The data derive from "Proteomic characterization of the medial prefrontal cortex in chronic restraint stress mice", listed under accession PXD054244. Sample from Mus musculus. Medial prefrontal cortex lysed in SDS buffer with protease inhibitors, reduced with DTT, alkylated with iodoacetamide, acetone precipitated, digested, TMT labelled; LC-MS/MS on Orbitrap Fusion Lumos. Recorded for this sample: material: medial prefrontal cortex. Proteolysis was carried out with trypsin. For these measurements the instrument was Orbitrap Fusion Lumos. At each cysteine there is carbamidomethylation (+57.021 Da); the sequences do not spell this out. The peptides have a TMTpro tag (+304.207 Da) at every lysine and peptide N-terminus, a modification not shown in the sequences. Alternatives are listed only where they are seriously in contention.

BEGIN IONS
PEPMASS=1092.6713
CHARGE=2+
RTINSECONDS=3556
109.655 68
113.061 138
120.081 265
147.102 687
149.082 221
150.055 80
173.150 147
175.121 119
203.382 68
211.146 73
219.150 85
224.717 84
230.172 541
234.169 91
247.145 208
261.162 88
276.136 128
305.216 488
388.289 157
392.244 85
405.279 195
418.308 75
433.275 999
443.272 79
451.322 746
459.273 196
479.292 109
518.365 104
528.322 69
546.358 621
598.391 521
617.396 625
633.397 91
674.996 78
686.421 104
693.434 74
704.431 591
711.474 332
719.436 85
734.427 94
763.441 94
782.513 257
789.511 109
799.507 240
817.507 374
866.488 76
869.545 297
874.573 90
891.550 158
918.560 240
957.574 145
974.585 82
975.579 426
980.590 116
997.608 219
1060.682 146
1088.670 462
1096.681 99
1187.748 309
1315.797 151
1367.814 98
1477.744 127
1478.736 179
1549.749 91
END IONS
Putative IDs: {"QIASLTGLVQSALFK": "very high"}
Modifications: only the fixed ones
Molecular formula: C88[13C]14H172N20[15N]4O27
Monoisotopic mass: 2183.3175 Da
Backbone bonds with an ion: 14 of 14
Interpreted peaks:
  451.322 y(1)+
  598.391 y(2)+
  711.474 y(3)+
  782.513 y(4)+
  869.545 y(5)+
  997.608 y(6)+
  1096.681 y(7)+
  1367.814 y(10)+
  433.275 b(1)+
  546.358 b(2)+
  617.396 b(3)+
  704.431 b(4)+
  817.507 b(5)+
  918.560 b(6)+
  975.579 b(7)+
  1088.670 b(8)+
  1187.748 b(9)+
  1315.797 b(10)+
  980.590 y(6)-NH3+
  686.421 b(4)-H2O+
  799.507 b(5)-H2O+
  957.574 b(7)-H2O+
  405.279 a(1)+
  518.365 a(2)+
  261.162 int. LF
  120.081 imm(F)
  305.216 whole tag